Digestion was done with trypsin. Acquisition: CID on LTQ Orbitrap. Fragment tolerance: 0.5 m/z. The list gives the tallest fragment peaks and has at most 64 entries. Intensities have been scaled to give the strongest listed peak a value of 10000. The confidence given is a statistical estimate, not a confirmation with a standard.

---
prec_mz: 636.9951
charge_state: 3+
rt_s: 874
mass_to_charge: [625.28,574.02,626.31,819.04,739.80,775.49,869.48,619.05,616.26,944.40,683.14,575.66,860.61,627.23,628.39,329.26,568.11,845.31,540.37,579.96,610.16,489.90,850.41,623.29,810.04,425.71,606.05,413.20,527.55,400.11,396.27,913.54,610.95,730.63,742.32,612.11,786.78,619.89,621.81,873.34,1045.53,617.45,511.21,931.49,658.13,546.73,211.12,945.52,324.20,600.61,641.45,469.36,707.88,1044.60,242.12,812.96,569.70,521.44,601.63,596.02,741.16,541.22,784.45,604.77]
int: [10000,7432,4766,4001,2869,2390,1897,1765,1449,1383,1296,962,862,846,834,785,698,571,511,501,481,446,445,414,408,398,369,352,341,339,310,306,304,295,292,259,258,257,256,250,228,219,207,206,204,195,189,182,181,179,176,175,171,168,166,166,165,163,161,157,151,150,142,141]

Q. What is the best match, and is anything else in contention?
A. GNTSANITATKPM[Oxidation]TASTVK [confident]

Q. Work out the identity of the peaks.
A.
  329.26 y3-H2O+
  413.20 b5-H2O+
  425.71 y8++
  489.90 y9++
  574.02 y17-H2O+++
  575.66 y11++
  658.13 b7+
  683.14 y13++
  739.80 y14++
  742.32 b8-NH3+
  775.49 y15++
  819.04 y16++
  850.41 y8+
  860.61 y17-H2O++
  869.48 y17++
  913.54 b10-H2O+
  931.49 b10+

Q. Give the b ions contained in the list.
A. b7 and b10.